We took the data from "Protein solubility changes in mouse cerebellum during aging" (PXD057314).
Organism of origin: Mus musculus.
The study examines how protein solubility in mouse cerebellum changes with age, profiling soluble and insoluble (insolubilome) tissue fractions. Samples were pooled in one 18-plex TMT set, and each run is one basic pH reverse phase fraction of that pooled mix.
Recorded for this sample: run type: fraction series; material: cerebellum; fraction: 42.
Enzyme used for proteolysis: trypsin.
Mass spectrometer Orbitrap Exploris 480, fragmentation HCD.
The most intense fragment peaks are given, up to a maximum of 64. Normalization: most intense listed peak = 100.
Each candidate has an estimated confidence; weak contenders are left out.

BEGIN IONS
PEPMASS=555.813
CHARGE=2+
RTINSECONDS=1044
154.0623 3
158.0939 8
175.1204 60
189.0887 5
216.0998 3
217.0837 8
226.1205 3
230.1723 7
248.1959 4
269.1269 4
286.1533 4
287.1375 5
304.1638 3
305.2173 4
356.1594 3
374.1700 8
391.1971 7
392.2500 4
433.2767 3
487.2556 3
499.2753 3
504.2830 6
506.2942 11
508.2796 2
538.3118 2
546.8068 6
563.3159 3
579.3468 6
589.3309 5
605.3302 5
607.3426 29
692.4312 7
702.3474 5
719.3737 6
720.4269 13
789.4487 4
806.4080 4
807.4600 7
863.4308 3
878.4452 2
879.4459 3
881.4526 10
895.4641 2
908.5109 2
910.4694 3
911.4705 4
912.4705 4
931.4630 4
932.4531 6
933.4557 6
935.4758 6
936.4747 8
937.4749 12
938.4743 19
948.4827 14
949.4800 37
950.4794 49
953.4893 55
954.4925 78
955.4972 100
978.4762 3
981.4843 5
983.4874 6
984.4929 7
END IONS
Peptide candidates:
1. (+304.21)-SNTLSER: 50%
2. (+304.21)-SNTISER: 50%
The I/L forms fit the peaks equally well.
Fragment ions (first sequence):
  175.1204 y1
  304.1638 y2
  391.1971 y3
  504.2830 y4
  605.3302 y5
  719.3737 y6
  392.2500 b1
  506.2942 b2
  607.3426 b3
  720.4269 b4
  807.4600 b5
  158.0939 y1-NH3
  286.1533 y2-H2O
  287.1375 y2-NH3
  374.1700 y3-NH3
  487.2556 y4-NH3
  702.3474 y6-NH3
  589.3309 b3-H2O
  789.4487 b5-H2O
  579.3468 a3
  692.4312 a4
  546.8068 precursor-H2O++
  305.2173 cleaved tag